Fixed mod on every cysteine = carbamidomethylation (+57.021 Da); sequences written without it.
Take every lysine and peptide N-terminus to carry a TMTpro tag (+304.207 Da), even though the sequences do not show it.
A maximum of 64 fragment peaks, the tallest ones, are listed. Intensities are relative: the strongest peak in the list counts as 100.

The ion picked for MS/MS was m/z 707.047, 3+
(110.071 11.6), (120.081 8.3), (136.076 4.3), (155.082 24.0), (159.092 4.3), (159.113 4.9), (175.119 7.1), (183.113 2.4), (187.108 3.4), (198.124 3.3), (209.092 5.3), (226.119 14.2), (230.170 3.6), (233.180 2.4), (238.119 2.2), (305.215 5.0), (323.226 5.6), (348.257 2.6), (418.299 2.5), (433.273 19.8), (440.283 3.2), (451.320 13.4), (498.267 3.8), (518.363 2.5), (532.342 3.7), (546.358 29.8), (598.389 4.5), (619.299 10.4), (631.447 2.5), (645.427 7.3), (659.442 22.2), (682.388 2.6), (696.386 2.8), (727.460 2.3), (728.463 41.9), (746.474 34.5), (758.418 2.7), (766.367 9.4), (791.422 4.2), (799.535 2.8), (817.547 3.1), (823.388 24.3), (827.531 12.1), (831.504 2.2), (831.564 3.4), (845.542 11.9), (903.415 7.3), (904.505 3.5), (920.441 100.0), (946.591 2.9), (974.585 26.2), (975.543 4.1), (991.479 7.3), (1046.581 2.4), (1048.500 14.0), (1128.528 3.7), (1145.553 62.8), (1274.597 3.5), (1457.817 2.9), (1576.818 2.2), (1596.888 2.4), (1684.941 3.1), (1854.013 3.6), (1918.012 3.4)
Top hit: QLLSVEPGAPGFGNCLR (99%)
Monoisotopic mass: 2118.1216 Da
Cleavages seen: 13 of 16
Organism: Rattus norvegicus
Matched peaks:
* 120.081 = imm(F)
* 155.082 = int(PG)
* 159.113 = int(SV-CO)
* 175.119 = y1
* 187.108 = int(SV)
* 226.119 = int(PGA)
* 305.215 = cleaved tag
* 433.273 = b1
* 518.363 = a2
* 546.358 = b2
* 619.299 = y5
* 631.447 = a3
* 659.442 = b3
* 728.463 = b4-H2O
* 746.474 = b4
* 766.367 = y6
* 817.547 = a5
* 823.388 = y7
* 827.531 = b5-H2O
* 845.542 = b5
* 903.415 = y8-NH3
* 920.441 = y8
* 946.591 = a6
* 974.585 = b6
* 991.479 = y9
* 1048.500 = y10
* 1128.528 = y11-NH3
* 1145.553 = y11
* 1274.597 = y12

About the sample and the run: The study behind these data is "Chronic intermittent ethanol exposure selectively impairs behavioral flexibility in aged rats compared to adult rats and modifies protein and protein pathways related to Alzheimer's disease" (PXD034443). Sample: Rattus norvegicus. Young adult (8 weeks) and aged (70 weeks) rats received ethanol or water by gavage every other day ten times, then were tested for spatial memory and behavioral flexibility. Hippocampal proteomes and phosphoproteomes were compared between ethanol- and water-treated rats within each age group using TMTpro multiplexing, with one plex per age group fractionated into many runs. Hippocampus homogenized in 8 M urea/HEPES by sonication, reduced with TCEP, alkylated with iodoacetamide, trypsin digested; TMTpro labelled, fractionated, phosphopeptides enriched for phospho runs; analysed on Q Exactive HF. The sample: material: hippocampus; time: aged (70 weeks old at start); tmt mix: ethanol gavage and water gavage rats; fraction: 8. Enzyme: trypsin. Measured on Q Exactive HF.